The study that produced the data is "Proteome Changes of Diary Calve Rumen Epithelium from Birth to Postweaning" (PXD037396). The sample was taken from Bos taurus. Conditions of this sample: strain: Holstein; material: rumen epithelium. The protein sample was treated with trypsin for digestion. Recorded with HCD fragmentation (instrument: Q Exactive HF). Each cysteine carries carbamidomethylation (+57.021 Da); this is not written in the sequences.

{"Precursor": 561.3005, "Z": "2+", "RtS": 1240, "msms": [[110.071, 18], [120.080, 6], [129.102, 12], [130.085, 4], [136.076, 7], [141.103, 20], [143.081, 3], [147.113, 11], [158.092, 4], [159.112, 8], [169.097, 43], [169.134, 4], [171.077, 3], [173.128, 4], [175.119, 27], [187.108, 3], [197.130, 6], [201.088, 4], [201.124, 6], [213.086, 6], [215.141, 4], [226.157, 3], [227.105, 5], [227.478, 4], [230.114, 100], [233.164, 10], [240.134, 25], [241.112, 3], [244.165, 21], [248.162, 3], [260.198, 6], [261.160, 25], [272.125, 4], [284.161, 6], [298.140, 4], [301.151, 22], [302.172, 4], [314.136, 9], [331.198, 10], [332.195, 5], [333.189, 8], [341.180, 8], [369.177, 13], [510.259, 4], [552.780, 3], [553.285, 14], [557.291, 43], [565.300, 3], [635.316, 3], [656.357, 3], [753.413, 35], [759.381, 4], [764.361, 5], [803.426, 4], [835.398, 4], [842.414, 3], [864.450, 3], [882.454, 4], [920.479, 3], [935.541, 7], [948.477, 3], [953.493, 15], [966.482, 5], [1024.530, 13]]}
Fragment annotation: y1-H2O (129.102); y1-NH3 (130.085); a2 (141.103); y1 (147.113); b2 (169.097); y2-H2O (226.157); b3 (240.134); y2 (244.165); int. AAE (272.125); int. AEP (298.140); int. PES (314.136); y3 (331.198); a4 (341.180); b4 (369.177); int. PVPES (510.259); p-NH3^2+ (552.780); y5 (557.291); b6 (565.300); y6 (656.357); y7 (753.413); y8-H2O (864.450); y8 (882.454); y9 (953.493); y10 (1024.530)
Peptide call: PAAEPVPESPK (0.90)
Chemical formula: C50H80N12O17; Protein's organism: Bos taurus; Neutral mass: 1120.586 Da; Cleavage: one end was not made by the enzyme; Order taken from the database: P7-E8